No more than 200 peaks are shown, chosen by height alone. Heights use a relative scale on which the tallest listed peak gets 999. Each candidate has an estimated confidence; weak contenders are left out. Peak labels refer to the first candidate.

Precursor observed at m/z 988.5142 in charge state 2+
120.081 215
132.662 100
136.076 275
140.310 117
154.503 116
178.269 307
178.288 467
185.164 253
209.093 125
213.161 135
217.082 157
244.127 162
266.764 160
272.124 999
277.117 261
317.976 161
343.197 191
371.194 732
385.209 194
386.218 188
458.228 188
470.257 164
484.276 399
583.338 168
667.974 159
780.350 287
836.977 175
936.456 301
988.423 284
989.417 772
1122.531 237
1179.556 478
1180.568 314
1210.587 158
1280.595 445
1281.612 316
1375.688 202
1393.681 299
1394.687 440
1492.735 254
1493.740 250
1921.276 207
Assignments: 780.350 is y8, 936.456 is y9, 1122.531 is y10, 1179.556 is y11, 1280.595 is y12, 1393.681 is y13, 1492.735 is y14, 272.124 is b3, 371.194 is b4, 484.276 is b5, 583.338 is b6, 217.082 is y2-NH3, 1375.688 is y13-H2O, 244.127 is a3, 343.197 is a4, 185.164 is internal VI-CO, 213.161 is internal VI, 120.081 is imm(F), 1180.568 is y11 13C, 1394.687 is y13 13C, 1493.740 is y14 13C
Call: GDVVIVLTGWRPGSGFTNT
Estimated probability: 99%
Not ruled out: n/a
Precursor error: -1.3 ppm; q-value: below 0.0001; Source protein: Pyruvate kinase PKM (PKM, P14618); Neutral mass: 1975.014 Da

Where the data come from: Species sampled: Homo sapiens. Sample conditions: material: conditioned medium; strain: leader subpopulation. Proteolytic enzyme: trypsin. Run on Thermo Orbitrap Fusion Lumos Tribrid, fragmented with HCD.